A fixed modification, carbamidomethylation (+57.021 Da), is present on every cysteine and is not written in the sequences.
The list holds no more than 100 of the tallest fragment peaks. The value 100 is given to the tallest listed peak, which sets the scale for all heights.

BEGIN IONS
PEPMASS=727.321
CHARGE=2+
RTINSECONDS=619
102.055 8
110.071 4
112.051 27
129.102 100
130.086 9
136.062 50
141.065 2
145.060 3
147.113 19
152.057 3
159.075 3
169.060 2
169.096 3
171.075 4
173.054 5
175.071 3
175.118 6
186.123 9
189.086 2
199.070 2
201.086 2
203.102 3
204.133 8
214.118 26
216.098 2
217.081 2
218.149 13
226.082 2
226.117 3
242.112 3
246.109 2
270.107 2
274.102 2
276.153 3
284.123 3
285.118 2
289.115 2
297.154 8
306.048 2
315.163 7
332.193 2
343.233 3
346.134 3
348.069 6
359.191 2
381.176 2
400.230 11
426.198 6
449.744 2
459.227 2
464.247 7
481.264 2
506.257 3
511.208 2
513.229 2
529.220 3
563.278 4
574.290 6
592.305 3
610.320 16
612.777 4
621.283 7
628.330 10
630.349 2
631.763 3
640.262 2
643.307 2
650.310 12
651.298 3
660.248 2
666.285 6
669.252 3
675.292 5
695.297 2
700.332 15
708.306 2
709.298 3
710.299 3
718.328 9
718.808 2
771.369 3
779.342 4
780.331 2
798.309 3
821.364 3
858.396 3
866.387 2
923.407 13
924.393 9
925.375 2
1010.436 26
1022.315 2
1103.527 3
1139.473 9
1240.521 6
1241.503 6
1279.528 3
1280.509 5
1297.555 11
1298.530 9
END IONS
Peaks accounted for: 102.055 -> immonium E; 129.102 -> a(2); 130.086 -> y(1)-NH3; 141.065 -> internal-GT-H2O; 145.060 -> internal-SG; 147.113 -> y(1); 159.075 -> internal-GT; 175.071 -> internal-SS; 186.123 -> a(3); 189.086 -> internal-ES-CO; 199.070 -> internal-ES-H2O; 214.118 -> b(3); 217.081 -> internal-ES; 218.149 -> y(2); 274.102 -> internal-ESG; 289.115 -> internal-SSN; 297.154 -> b(4)-H2O; 315.163 -> b(4); 332.193 -> y(3); 346.134 -> internal-GSSN; 381.176 -> y(8)-H2O++; 426.198 -> b(5)-H2O; 506.257 -> y(5); 513.229 -> b(6)-H2O; 563.278 -> y(6); 640.262 -> y(14)-H2O++; 650.310 -> y(7); 675.292 -> b(8); 718.328 -> parent-H2O++; 718.808 -> parent-NH3++; 779.342 -> y(8); 866.387 -> y(9); 923.407 -> y(10); 1010.436 -> y(11); 1139.473 -> y(12); 1240.521 -> y(13); 1279.528 -> y(14)-H2O; 1280.509 -> y(14)-NH3; 1297.555 -> y(14)
Match: GVGTESGSESGSSNAK
Probability correct: 0.99
Theoretical neutral mass: 1452.6328 Da
Share of listed intensity explained: 53%
Bond coverage: 13 of 15
From protein: Small ribosomal subunit protein bS1m (MRPS28, Q9Y2Q9)
Measured neutral mass: 1452.627 Da

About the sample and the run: The sample material stems from Homo sapiens. Conditions of this sample: run type: fraction series; strain: MHCC97H; material: cells; health: hepatocellular carcinoma; method: Q Exactive, data-dependent LC-MS/MS. Frag. method: HCD.